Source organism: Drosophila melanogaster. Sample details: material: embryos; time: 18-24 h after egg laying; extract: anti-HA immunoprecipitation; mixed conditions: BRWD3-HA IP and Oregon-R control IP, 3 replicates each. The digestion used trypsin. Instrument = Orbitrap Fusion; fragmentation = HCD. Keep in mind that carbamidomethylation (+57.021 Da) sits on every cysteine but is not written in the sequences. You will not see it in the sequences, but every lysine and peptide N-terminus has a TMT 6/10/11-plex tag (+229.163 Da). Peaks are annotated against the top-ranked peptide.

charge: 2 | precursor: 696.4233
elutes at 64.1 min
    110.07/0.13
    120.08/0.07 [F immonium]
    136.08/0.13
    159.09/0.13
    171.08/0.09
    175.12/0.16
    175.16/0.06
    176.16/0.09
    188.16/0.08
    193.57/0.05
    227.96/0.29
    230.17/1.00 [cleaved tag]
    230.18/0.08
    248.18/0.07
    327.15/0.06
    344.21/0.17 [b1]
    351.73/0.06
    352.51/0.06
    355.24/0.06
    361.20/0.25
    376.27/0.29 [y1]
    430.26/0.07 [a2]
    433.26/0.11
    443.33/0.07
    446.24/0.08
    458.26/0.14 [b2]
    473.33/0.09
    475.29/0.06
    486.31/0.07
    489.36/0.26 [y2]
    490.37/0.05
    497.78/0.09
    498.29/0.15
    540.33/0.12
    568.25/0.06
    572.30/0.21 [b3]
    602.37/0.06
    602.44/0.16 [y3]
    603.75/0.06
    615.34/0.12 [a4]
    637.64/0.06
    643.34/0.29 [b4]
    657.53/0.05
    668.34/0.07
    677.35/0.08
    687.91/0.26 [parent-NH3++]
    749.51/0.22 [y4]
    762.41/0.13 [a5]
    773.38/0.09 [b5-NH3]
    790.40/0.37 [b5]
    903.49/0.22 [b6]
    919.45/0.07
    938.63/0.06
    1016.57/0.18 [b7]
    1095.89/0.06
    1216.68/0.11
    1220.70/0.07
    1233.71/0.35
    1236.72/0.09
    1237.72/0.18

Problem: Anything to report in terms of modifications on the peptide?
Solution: No, none.

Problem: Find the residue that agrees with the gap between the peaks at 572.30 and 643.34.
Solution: Observed 71.04, residue mass 71.04, matched to alanine (A).

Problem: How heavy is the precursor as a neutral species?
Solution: 1390.832 Da [(m/z − 1.00728) × 2].

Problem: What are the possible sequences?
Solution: NNNAFLLK, probability 99%

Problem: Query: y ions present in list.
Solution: y1, y2, y3 and y4.

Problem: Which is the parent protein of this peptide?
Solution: Large ribosomal subunit protein eL28 (RpL28, Q9VZS5), residues 14 to 21; it is shared, with other genes numbering 1.

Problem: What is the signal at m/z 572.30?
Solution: The ion b3 accounts for m/z 572.30: the first 3 residues (NNN), charge 1+.